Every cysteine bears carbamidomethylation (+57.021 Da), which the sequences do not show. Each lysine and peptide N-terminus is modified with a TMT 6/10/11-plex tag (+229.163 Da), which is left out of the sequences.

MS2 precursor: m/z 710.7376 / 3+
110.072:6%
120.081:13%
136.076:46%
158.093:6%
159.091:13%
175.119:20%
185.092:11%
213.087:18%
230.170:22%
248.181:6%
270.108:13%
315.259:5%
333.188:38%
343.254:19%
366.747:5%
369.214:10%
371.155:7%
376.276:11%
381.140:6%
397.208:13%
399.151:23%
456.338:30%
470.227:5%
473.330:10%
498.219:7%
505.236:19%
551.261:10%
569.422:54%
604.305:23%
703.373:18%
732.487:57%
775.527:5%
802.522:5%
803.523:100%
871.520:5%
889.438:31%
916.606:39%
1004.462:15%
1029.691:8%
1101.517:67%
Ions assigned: y1 = 175.12 | y3 = 333.19 | y5 = 505.24 | y6 = 604.31 | y7 = 703.37 | y9 = 889.44 | y10 = 1004.46 | y11 = 1101.52 | y11++ = 551.26 | b1 = 343.25 | b2 = 456.34 | b3 = 569.42 | b4 = 732.49 | b5 = 803.52 | b6 = 916.61 | b7 = 1029.69 | y1-NH3 = 158.09 | a1 = 315.26 | a5 = 775.53 | int. PD-CO = 185.09 | int. PD = 213.09 | int. PDG = 270.11 | int. PDGE = 399.15 | int. PDGEV = 498.22 | Y immonium = 136.08 | tag ion = 230.17
Match: LLIYAILPDGEVVGDSAR
Conf.: 0.99
Could also be: none close
Modified residues: only the fixed ones
Cleavages seen: 14 of 17
Species: Bos taurus
Measured neutral mass: 2129.191 Da
Stretches of unproven order: G10-E11, G14-D15, S16-A17

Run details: Species of origin: Bos taurus. Conditions of this sample: material: serum. Peptides were generated by digestion with trypsin. Mass spectrometer: Q Exactive.